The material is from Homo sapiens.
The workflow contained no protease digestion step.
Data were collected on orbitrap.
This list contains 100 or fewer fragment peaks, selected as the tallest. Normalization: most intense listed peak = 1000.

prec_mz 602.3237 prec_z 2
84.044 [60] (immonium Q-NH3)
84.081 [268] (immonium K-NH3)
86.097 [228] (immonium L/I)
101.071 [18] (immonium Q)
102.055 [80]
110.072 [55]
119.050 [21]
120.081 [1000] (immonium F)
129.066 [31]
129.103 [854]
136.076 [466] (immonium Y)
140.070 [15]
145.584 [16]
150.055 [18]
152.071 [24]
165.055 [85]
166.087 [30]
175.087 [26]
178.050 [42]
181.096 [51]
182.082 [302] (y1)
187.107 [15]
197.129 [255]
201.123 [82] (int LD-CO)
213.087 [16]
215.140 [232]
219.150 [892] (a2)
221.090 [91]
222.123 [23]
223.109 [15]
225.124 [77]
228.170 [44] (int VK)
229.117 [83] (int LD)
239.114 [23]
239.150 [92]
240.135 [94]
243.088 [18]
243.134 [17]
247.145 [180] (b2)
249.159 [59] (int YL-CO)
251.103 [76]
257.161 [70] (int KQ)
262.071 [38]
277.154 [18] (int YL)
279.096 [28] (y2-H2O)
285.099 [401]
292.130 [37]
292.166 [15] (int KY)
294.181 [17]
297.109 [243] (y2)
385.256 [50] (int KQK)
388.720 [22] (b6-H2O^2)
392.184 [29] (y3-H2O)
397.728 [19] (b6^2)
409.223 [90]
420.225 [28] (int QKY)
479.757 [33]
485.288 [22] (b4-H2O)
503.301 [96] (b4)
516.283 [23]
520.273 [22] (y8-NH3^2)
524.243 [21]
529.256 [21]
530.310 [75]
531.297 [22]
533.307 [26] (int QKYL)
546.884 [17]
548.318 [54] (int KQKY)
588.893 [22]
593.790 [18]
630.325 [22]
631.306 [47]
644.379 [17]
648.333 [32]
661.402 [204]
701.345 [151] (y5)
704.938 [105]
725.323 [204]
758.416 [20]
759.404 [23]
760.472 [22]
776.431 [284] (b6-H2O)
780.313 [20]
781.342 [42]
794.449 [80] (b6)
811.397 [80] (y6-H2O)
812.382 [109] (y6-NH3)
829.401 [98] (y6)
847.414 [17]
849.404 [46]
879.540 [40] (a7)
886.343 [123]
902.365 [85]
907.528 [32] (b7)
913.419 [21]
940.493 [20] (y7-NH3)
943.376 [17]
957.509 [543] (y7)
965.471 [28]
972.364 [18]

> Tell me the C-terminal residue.
Y, tyrosine.

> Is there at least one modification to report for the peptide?
None.

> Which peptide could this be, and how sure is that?
FVKQKYLDY
ID confidence: firm, 99%
Other candidates: n/a

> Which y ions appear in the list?
y1, y2, y5, y6 and y7.

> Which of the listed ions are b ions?
b2, b4, b6 and b7.

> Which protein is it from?
Melanoma-associated antigen D1 (MAGED1, Q9Y5V3), residues 611 to 619 (shared; other genes: 1).

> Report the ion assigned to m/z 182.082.
m/z 182.082: y1, the last residue (Y), charge 1+.